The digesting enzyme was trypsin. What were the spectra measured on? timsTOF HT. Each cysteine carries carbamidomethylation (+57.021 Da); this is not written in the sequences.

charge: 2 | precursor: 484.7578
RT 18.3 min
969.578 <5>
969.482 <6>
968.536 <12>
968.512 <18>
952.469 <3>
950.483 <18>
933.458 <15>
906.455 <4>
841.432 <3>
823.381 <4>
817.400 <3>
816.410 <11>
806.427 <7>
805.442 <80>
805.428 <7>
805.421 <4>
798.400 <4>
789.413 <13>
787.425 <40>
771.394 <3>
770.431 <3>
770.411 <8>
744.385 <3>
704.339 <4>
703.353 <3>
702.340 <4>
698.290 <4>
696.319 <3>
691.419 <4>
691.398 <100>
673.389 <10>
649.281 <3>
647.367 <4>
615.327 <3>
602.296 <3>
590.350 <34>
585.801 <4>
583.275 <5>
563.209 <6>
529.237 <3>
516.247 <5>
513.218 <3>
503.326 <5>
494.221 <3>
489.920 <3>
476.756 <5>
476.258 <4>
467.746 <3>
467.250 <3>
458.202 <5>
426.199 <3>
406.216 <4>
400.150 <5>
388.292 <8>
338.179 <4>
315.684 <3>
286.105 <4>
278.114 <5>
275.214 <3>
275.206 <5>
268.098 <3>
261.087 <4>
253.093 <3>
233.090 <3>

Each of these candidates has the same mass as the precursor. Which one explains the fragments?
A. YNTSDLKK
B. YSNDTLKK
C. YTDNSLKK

Candidate A. b and y ions that find a matching peak: 6 for A, 3 for B and 3 for C.

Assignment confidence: almost certain
Fragment assignments:
275.206: y2
388.292: y3
590.350: y5
691.398: y6
805.442: y7
278.114: b2
673.389: y6-H2O
787.425: y7-H2O
261.087: b2-NH3
563.209: b5-H2O